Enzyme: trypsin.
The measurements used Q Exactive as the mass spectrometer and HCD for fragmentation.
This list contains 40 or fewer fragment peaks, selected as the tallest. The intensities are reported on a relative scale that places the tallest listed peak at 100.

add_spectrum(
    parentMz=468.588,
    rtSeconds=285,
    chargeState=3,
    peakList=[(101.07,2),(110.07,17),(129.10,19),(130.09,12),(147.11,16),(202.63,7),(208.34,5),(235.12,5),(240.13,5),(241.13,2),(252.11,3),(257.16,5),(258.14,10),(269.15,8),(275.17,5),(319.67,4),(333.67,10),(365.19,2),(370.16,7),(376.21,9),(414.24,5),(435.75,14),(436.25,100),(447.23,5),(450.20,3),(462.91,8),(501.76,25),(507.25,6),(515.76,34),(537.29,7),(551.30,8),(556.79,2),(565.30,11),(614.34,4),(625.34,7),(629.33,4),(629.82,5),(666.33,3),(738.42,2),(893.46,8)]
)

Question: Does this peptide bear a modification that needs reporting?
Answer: No modification to report.

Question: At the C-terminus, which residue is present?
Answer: Lysine, i.e. K.

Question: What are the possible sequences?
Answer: RKHDEINHVQK 99%

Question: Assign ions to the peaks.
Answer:
imm(Q) 101.07
imm(H) 110.07
y1-H2O 129.10
y1-NH3 130.09
y1 147.11
b3-H2O++ 202.63
internal-NH 252.11
y2-H2O 257.16
y2-NH3 258.14
b4++ 269.15
y2 275.17
b5++ 333.67
internal-INH 365.19
b7++ 447.23
precursor-NH3+++ 462.91
b8-NH3++ 507.25
b8++ 515.76
b4 537.29
b9-NH3++ 556.79
b9++ 565.30
y5 625.34
b10++ 629.33
b10++ iso1 629.82
b5 666.33
y6 738.42
b7 893.46

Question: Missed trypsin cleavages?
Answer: Uncut after R1 and K2; total 2.

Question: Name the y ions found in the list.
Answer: y1, y2, y5 and y6.

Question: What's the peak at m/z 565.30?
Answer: The ion at m/z 565.30 is b9++, corresponding to the first 9 residues (RKHDEINHV), charge 2+.